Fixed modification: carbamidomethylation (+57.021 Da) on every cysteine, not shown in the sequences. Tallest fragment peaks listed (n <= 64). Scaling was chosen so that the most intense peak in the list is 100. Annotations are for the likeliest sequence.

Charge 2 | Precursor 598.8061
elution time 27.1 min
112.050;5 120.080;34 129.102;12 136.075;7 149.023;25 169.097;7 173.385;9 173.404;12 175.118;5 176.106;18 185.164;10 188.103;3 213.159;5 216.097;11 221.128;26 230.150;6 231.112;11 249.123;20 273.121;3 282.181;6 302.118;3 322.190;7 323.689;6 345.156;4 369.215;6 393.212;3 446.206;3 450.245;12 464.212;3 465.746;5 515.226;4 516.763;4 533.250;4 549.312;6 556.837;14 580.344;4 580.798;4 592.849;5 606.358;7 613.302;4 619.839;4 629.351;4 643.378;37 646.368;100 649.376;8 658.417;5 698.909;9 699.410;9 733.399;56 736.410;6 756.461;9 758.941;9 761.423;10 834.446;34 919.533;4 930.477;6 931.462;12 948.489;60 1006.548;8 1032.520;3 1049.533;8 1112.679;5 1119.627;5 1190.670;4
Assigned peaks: 175.118 y1 +R, 322.190 y2 +F, 450.245 y4 +GA, 549.312 y5 +V, 646.368 y6 +P, 323.689 y6(2+), 733.399 y7 +S, 834.446 y8 +T, 948.489 y9 +N, 1049.533 y10 +T, 249.123 b2 +FT, 464.212 b4 +NT, 930.477 y9-18, 931.462 y9-17, 465.746 y9-18(2+), 1032.520 y10-17, 516.763 y10-17(2+), 231.112 b2-18, 345.156 b3-18, 446.206 b4-18, 221.128 a2, 188.103 int TN-28, 216.097 int TN, 120.080 imm F
First choice: FTNTSPVGAFR (confidence 0.99)
Elemental formula: C54H81N15O16; Precursor error: -0.8 ppm; Intensity explained: 58%; Bonds covered: 9 of 10; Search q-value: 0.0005; Protein's organism: Ferrimicrobium acidiphilum; Precursor neutral mass: 1195.598 Da; Termini: one end was not made by the enzyme; Order not fixed by the main ion series: G8-A9

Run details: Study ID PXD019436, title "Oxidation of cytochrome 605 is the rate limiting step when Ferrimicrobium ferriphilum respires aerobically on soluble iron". Sample: Ferrimicrobium acidiphilum DSM 19497. Sample conditions: run type: fraction series; strain: DSM 19497; material: cells; fraction: basic reverse phase fraction 11. Protease used: trypsin. Instrument: Orbitrap Fusion, HCD.